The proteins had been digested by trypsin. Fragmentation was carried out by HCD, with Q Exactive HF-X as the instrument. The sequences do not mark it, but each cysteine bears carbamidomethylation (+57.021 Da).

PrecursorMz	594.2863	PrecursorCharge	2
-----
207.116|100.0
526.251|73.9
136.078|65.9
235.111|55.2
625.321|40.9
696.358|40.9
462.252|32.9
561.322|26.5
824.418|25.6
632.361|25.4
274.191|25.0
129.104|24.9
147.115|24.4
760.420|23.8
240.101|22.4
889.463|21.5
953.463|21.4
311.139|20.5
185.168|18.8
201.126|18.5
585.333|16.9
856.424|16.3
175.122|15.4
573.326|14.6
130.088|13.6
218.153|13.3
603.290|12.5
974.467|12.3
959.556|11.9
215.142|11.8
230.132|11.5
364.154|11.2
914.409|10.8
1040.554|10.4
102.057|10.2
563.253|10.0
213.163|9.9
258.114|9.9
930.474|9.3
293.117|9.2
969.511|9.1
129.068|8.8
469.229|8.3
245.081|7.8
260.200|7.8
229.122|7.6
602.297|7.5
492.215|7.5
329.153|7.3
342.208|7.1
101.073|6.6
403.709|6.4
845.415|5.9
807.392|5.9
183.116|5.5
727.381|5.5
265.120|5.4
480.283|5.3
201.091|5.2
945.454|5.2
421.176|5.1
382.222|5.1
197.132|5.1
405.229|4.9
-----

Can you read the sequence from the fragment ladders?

Given a precursor m/z of 594.2863 and a charge of 2+, the neutral mass equals 1186.558 Da.

The y ions, taken from the C-terminus, build up from water plus a proton (19.018):
y1 175.122: +156.104 = R
y3 469.229: +294.107 = possibly F + M(+15.99), or M + Y
y4 526.251: +57.022 = G
y5 625.321: +99.070 = V
y6 696.358: +71.037 = A
y7 824.418: +128.060 = Q
y8 953.463: +129.045 = E
Difference between MH+ and the last y ion: 234.10 = possibly A + Y, or F + S, or H + P

We read the b series from the N-terminus, starting from a proton (1.007):
b2 235.111: +234.104 = possibly A + Y, or F + S, or H + P
b3 364.154: +129.043 = E
b4 492.215: +128.061 = Q
b5 563.253: +71.038 = A

Putting the steps together: <gap 234.104>EQAVG<gap 294.107>R. This is not a full sequence.

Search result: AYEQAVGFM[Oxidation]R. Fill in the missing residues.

AY accounts for the 234.104 gap (calc. 234.100).
FM[Oxidation] accounts for the 294.107 gap (calc. 294.104).
Calculated mass 1186.544 Da; observed 1186.558 Da.

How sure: firm, 99%
Explained peaks:
101.073	imm(Q)
102.057	imm(E)
136.078	imm(Y)
175.122	y1
207.116	a2
235.111	b2
240.101	internal EQ-H2O
258.114	internal EQ
265.120	internal YE-CO
293.117	internal YE
364.154	b3
405.229	y3-CH4SO
421.176	internal YEQ
462.252	y4-CH4SO
469.229	y3
492.215	b4
526.251	y4
561.322	y5-CH4SO
563.253	b5
625.321	y5
632.361	y6-CH4SO
696.358	y6
760.420	y7-CH4SO
807.392	y7-NH3
824.418	y7
889.463	y8-CH4SO
953.463	y8